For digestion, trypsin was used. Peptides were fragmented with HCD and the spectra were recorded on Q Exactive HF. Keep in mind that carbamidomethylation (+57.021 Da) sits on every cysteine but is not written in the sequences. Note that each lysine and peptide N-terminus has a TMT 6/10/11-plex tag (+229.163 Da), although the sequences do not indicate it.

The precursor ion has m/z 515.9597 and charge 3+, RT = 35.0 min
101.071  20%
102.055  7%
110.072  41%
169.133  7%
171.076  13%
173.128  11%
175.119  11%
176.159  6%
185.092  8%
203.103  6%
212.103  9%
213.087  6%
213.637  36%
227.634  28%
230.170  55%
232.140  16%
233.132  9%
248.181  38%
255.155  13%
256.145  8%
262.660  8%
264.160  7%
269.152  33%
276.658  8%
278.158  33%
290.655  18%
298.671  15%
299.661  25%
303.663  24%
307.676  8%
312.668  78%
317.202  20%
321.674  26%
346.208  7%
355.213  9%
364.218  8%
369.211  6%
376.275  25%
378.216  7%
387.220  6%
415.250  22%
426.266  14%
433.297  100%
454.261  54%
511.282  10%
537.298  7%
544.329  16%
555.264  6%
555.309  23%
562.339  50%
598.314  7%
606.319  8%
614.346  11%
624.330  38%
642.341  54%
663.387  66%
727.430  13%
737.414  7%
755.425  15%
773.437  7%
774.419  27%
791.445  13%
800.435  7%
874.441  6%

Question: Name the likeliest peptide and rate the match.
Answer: SHTSIQTEGK
Probability correct: 99%
Also possible: nothing close

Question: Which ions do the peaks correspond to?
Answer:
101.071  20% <Q immonium>
102.055  7% <E immonium>
110.072  41% <H immonium>
169.133  7% <n/a>
171.076  13% <n/a>
173.128  11% <n/a>
175.119  11% <n/a>
176.159  6% <n/a>
185.092  8% <n/a>
203.103  6% <n/a>
212.103  9% <n/a>
213.087  6% <n/a>
213.637  36% <n/a>
227.634  28% <b2(2+)>
230.170  55% <cleaved tag>
232.140  16% <n/a>
233.132  9% <n/a>
248.181  38% <n/a>
255.155  13% <n/a>
256.145  8% <n/a>
262.660  8% <n/a>
264.160  7% <n/a>
269.152  33% <b3-18(2+)>
276.658  8% <n/a>
278.158  33% <b3(2+)>
290.655  18% <n/a>
298.671  15% <n/a>
299.661  25% <n/a>
303.663  24% <n/a>
307.676  8% <n/a>
312.668  78% <b4-18(2+)>
317.202  20% <b1>
321.674  26% <b4(2+)>
346.208  7% <n/a>
355.213  9% <n/a>
364.218  8% <n/a>
369.211  6% <b5-18(2+)>
376.275  25% <y1>
378.216  7% <b5(2+)>
387.220  6% <y5-18(2+)>
415.250  22% <n/a>
426.266  14% <a2>
433.297  100% <y2>
454.261  54% <b2>
511.282  10% <n/a>
537.298  7% <b3-18>
544.329  16% <y3-18>
555.264  6% <n/a>
555.309  23% <b3>
562.339  50% <y3>
598.314  7% <n/a>
606.319  8% <n/a>
614.346  11% <a4>
624.330  38% <b4-18>
642.341  54% <b4>
663.387  66% <y4>
727.430  13% <a5>
737.414  7% <b5-18>
755.425  15% <b5>
773.437  7% <y5-18>
774.419  27% <y5-17>
791.445  13% <y5>
800.435  7% <n/a>
874.441  6% <n/a>

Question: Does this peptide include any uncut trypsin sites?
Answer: No missed sites.

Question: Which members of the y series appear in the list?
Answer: y1, y2, y3, y4 and y5.

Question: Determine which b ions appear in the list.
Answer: b1, b2, b3, b4 and b5.

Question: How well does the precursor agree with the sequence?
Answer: Using the theoretical m/z of 515.9594, one obtains an error of +0.6 ppm.